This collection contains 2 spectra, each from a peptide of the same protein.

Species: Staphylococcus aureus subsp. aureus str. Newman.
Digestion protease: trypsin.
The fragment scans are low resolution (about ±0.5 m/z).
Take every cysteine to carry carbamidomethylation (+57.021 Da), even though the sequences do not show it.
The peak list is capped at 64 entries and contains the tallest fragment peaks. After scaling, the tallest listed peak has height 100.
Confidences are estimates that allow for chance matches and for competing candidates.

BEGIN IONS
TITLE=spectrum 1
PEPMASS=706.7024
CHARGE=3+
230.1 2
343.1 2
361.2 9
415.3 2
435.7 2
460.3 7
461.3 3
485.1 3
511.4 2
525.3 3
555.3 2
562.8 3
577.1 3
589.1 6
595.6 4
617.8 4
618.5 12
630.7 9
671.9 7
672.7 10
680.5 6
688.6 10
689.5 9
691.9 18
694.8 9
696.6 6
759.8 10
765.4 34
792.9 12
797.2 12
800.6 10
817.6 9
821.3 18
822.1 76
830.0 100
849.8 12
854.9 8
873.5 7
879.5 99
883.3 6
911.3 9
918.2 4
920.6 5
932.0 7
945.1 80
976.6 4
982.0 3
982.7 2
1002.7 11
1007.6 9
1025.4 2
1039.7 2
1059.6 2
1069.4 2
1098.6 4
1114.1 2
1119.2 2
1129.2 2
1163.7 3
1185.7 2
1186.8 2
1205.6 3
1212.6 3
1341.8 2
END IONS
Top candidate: NDMVEFFGEK(+8)LQGFLVTK(+8) (99%)
Fragment matches: 830.0 [y14^2+], 879.5 [y15^2+], 945.1 [y16^2+], 765.4 [y13^2+], 691.9 [y12^2+], 821.3 [y14-H2O^2+], 618.5 [y11^2+], 1002.7 [y17^2+], 800.6 [y7], 672.7 [y6], 630.7 [y16^3+], 361.2 [b3], 873.5 [b15-H2O^2+], 932.0 [b16^2+], 460.3 [b4], 883.3 [b7], 525.3 [y9^2+], 1205.6 [b10], 982.7 [b17^2+], 343.1 [b3-H2O], 230.1 [b2], 1069.4 [b9]

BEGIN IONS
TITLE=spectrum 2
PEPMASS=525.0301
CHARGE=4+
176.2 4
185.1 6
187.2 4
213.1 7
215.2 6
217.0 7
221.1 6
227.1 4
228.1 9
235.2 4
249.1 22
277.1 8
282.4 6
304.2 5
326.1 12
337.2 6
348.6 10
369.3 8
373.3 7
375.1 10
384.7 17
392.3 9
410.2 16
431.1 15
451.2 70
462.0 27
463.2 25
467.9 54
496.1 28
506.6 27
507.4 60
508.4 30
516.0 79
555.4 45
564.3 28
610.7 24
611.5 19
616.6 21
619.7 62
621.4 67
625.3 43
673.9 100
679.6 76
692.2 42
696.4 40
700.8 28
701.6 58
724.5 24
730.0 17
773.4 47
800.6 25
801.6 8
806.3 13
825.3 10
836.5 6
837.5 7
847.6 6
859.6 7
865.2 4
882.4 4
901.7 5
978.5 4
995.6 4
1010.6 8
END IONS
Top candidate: R(+10)ITDEAYETFLK(+8)NEIAR(+10) (99%)
Fragment matches: 619.7 [y10^2+], 701.6 [y11^2+], 467.9 [y11^3+], 555.4 [y9^2+], 625.3 [b5], 696.4 [b6], 496.1 [b4 or b12^3+], 800.6 [b13^2+], 348.6 [b6^2+], 375.1 [y6^2+], 369.3 [y3], 859.6 [b7], 185.1 [y1], 865.2 [b14^2+]

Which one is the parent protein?
5-methyltetrahydropteroyltriglutamate--homocysteine methyltransferase (metE, A6QE38).

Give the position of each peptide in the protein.
RITDEAYETFLKNEIAR (440-456), NDMVEFFGEKLQGFLVTK (477-494).

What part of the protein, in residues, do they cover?
The protein has 742 residues and they cover 35 of them (5%).